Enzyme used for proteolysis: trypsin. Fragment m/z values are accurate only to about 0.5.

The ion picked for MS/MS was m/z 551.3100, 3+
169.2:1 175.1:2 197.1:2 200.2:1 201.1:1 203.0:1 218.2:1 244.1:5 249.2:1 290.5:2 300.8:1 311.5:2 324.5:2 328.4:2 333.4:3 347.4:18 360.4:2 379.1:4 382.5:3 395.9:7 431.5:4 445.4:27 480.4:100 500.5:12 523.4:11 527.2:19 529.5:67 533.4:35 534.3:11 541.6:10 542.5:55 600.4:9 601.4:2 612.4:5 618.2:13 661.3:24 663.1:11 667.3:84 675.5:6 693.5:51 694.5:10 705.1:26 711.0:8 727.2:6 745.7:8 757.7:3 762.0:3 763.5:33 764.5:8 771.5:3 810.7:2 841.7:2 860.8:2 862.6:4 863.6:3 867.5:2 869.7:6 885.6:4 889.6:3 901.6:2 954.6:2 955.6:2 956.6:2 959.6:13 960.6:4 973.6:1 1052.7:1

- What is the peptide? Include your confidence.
  AKKHDIPVYINEPK
ID confidence: 0.99

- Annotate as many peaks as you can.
  * 600.4 = y5
* 763.5 = y6 +Y
* 862.6 = y7 +V
* 959.6 = y8 +P
* 480.4 = y8++
* 663.1 = y11++ +HDI
* 727.2 = y12++ +K
* 693.5 = b6
* 347.4 = b6++
* 395.9 = b7++ +P
* 889.6 = b8 +V
* 445.4 = b8++
* 1052.7 = b9 +Y
* 527.2 = b9++
* 705.1 = b12++ +INE
* 675.5 = b6-H2O
* 601.4 = y5 isotope
* 694.5 = b6 isotope
* 764.5 = y6 isotope
* 960.6 = y8 isotope